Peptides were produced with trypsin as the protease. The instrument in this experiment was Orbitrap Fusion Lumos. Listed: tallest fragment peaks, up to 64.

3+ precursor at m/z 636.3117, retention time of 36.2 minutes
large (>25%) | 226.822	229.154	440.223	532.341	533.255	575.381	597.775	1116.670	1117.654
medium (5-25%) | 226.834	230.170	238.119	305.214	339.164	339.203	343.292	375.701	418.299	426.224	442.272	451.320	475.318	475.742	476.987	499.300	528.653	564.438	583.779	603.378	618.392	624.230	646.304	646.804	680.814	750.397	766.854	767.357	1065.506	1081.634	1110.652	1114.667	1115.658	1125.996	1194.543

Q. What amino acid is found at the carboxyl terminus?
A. Leucine or isoleucine (L/I).

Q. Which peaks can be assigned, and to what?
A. y2 at 229.154, b1 at 442.272, b2 at 499.300, b4 at 750.397, b4++ at 375.701, b5++ at 440.223, b6++ at 475.742, b7 at 1065.506, b7++ at 533.255, b8 at 1194.543, b8++ at 597.775, b9++ at 646.304, y3-H2O at 339.203, b10-H2O++ at 680.814, b12-H2O++ at 766.854, tag ion at 305.214, b12-H2O++ M+1 at 767.357

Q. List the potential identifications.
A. [+304.2071]-HGHNEADEPSATQPL
Confidence in the match: almost certain, 99%

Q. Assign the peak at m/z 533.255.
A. The m/z 533.255 peak is b7++, meaning the first 7 residues (HGHNEAD), charge 2+.

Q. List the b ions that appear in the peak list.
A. b1, b2, b4, b5, b6, b7, b8 and b9.

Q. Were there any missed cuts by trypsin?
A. Missed cleavages: none.